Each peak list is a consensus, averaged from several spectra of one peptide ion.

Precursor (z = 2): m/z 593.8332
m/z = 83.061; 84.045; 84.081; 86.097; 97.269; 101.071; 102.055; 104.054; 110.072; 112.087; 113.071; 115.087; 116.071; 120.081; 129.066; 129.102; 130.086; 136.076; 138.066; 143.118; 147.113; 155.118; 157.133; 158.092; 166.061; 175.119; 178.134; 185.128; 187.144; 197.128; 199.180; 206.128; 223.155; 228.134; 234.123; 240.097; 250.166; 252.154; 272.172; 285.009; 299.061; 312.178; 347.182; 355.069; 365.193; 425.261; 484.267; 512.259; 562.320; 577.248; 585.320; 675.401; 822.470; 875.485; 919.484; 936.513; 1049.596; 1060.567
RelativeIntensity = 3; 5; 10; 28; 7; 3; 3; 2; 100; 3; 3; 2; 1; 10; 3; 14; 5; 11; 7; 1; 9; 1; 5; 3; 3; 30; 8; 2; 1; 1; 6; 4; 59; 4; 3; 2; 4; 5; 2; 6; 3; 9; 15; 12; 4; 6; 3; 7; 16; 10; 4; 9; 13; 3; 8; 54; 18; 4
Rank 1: HLNFIHLHR
Estimated confidence: 99%
Other contenders: none found
PTMs: none; Chemical formula: C55H83N19O11; Calculated monoisotopic mass: 1185.6519 Da; Matched intensity: 70%; Cleavages seen: 8 of 8; Protein's organism: Escherichia coli; Residues the ladder does not order: none
Ion assignments:
- imm L/I, 86.097
- imm H, 110.072
- imm R-NH3, 112.087
- imm F, 120.081
- y1-NH3, 158.092
- y1, 175.119
- a2, 223.155
- internal-LN, 228.134
- y2, 312.178
- b3-H2O, 347.182
- b3, 365.193
- y3, 425.261
- a4, 484.267
- b4, 512.259
- y4, 562.320
- precursor-NH3(2+), 585.320
- y5, 675.401
- y6, 822.470
- b7, 875.485
- y7-NH3, 919.484
- y7, 936.513
- y8, 1049.596

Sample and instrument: Biological source: Escherichia coli. Peptides were fragmented with HCD.